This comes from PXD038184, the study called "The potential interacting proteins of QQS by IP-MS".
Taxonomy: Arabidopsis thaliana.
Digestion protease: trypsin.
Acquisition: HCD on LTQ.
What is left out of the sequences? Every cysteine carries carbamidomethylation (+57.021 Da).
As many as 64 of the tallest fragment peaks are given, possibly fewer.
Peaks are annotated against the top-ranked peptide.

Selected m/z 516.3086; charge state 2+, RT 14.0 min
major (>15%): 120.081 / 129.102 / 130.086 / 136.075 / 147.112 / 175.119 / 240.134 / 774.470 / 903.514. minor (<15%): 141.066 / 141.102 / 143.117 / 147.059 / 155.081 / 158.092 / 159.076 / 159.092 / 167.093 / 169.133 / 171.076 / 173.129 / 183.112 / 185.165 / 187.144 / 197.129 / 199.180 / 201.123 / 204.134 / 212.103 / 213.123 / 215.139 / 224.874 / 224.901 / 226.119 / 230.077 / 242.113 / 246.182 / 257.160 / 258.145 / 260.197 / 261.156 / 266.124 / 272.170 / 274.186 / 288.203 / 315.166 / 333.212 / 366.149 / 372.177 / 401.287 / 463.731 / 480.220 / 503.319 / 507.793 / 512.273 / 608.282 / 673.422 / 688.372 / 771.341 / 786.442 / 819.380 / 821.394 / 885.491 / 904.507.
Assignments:
mz,ion
147.112,y(1)
246.182,y(2)
333.212,y(3)
503.319,y(5)
673.422,y(7)
774.470,y(8)
903.514,y(9)
258.145,b(2)
786.442,b(8)
885.491,b(9)
129.102,y(1)-H2O
130.086,y(1)-NH3
240.134,b(2)-H2O
512.273,b(5)-NH3
507.793,precursor-NH3 2+
Leading candidate: KETGLGLSVK (0.99)
Modifications: none; Matched intensity: 47%; Cleavages seen: 7 of 9; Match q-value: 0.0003; Neutral mass: 1030.603 Da